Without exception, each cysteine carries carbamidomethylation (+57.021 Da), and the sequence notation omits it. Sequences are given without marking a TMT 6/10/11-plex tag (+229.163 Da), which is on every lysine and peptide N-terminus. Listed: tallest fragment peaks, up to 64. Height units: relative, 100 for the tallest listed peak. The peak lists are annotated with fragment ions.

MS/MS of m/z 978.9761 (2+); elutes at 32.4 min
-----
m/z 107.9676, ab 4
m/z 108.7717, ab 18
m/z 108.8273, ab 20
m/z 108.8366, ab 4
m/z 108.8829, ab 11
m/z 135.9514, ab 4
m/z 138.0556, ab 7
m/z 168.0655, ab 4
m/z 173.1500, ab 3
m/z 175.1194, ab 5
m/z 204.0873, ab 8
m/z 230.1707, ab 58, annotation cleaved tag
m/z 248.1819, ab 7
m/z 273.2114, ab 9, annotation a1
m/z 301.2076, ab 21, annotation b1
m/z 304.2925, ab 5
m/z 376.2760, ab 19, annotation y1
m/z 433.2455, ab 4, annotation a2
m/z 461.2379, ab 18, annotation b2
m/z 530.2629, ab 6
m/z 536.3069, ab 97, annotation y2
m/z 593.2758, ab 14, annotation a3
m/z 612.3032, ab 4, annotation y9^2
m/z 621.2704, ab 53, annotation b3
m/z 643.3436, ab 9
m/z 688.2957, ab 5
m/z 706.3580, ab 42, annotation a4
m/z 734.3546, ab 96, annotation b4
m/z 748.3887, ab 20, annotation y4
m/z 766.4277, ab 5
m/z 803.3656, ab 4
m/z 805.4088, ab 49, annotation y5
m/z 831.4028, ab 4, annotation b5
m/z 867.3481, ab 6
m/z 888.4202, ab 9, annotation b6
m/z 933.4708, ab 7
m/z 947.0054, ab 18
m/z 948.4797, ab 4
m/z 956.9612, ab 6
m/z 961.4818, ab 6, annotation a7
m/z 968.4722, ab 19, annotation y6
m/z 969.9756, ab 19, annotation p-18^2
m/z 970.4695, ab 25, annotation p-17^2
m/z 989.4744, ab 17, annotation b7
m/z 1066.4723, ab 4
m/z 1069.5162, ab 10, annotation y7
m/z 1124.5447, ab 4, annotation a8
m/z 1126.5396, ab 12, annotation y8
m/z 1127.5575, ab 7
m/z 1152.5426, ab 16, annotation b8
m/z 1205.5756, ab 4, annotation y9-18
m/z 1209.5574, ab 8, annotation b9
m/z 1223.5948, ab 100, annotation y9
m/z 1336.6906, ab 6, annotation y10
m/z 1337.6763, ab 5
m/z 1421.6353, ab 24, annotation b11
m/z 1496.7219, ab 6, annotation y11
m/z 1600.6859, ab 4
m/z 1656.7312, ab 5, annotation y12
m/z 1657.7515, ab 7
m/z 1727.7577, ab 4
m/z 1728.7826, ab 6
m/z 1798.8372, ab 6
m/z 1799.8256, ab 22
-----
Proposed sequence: ACCLPGTYGPDCK (99%)
Modified residues: only the fixed ones | Intensity explained: 77% | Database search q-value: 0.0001 | Source protein: Protein disulfide isomerase Creld2 (Creld2, Q4G063) | Location: 123-135 | Protein's organism: Rattus norvegicus | Observed mass: 1955.938 Da | Order not fixed by the main ion series: P10-D11

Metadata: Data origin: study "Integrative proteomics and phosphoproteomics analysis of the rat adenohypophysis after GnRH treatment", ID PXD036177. The sample under study is from Rattus norvegicus. Conditions of this sample: material: adenohypophysis; multiplexed conditions: negative control and GnRH (gonadorelin) treated. Proteins were proteolysed with trypsin. The measurements used Q Exactive HF as the mass spectrometer and HCD for fragmentation.